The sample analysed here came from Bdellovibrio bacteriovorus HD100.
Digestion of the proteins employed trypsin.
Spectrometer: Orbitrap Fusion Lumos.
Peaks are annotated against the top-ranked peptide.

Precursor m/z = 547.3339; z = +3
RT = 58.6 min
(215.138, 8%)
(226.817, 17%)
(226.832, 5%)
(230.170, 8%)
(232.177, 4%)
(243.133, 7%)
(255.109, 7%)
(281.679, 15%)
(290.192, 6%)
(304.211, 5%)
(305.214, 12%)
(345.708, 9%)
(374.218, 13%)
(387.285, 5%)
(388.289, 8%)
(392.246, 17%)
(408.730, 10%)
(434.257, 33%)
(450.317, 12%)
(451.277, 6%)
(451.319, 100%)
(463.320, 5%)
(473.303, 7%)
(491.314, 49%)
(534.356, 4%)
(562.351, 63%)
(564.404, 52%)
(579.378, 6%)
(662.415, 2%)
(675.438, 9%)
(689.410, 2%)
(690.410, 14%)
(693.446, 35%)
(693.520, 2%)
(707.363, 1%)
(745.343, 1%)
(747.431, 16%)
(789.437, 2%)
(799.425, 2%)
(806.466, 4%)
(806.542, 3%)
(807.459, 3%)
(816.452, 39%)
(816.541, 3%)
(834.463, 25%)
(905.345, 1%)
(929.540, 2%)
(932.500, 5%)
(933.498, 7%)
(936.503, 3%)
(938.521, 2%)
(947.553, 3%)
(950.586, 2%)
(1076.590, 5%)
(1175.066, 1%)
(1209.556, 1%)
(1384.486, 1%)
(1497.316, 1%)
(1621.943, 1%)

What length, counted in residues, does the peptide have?
Number of residues: 10.

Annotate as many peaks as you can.
451.319 = y1; 564.404 = y2; 693.446 = y3; 950.586 = y6; 392.246 = b1; 491.314 = b2; 562.351 = b3; 690.410 = b4; 747.431 = b5; 834.463 = b6; 947.553 = b7; 1076.590 = b8; 675.438 = y3-H2O; 473.303 = b2-H2O; 816.452 = b6-H2O; 929.540 = b7-H2O; 463.320 = a2; 534.356 = a3; 662.415 = a4; 806.466 = a6; 215.138 = internal-IE-CO; 243.133 = internal-IE; 305.214 = cleaved tag

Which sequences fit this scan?
1. [TMTpro]-SVAQGSIEIK[TMTpro] - 0.99

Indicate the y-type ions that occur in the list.
y1, y2, y3 and y6.

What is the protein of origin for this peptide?
Adenylate cyclase (cyaA, Q6MNW4), residues 145 to 154.

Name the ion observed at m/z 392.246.
The ion b1 accounts for m/z 392.246: the first residue (S), charge 1+.